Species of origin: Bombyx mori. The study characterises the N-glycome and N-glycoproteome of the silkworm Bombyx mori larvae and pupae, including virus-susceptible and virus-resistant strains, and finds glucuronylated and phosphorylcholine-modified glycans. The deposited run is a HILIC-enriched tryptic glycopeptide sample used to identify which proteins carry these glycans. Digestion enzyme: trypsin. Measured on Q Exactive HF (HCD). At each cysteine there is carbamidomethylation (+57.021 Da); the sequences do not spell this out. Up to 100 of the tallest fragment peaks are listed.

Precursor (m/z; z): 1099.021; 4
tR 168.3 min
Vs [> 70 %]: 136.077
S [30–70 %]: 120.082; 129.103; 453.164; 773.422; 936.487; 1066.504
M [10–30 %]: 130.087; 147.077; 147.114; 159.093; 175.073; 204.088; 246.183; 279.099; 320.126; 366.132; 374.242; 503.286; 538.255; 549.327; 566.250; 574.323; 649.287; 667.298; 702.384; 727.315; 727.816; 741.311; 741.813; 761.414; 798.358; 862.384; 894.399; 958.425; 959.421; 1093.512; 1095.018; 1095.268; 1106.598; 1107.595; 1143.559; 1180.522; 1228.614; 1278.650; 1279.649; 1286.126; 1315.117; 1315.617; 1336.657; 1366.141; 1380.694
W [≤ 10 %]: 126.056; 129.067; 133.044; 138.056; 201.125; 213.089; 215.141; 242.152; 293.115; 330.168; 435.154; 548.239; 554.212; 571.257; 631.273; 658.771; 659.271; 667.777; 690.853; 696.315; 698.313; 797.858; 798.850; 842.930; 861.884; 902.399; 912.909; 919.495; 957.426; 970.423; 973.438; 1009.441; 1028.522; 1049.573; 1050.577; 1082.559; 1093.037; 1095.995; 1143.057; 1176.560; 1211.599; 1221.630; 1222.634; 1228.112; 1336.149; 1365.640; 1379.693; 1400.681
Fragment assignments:
147.11	y1 +K
549.33	y5
761.41	y7 +PD
1143.06	y20(2+)
1228.11	y22(2+) +GL
1336.15	y24(2+) +TD
698.31	b6
902.40	b8 +GF
973.44	b9 +A
667.78	b13(2+)
741.31	b14(2+) +F
797.86	b15(2+) +L
861.88	b16(2+) +Q
129.10	y1-18
130.09	y1-17
658.77	b13-18(2+)
330.17	internal EIS
120.08	imm(F)
133.04	imm(C(cam))
136.08	imm(Y)
159.09	imm(W)
659.27	b13-18(2+)+i
741.81	b14(2+)+i
862.38	b16(2+)+i
1143.56	y20(2+)+i
1228.61	y22(2+)+i
1336.66	y24(2+)+i
Top hit: WGPHGYGFACGSGFLQTDGLTEEEISASRPFYNPDTTSIK [90%]
Mods: only the fixed ones; Matched intensity: 31%; Backbone bonds with an ion: 12 of 39; Protein match: Muscle LIM protein (692826, Q2F677); Position in protein: 276-315; Protein's organism: Bombyx mori; Order taken from the database: W1-Y6, G7-F8, C10-G13, T17-D18, G19-L20, T21-N33, P34-D35, T36-I39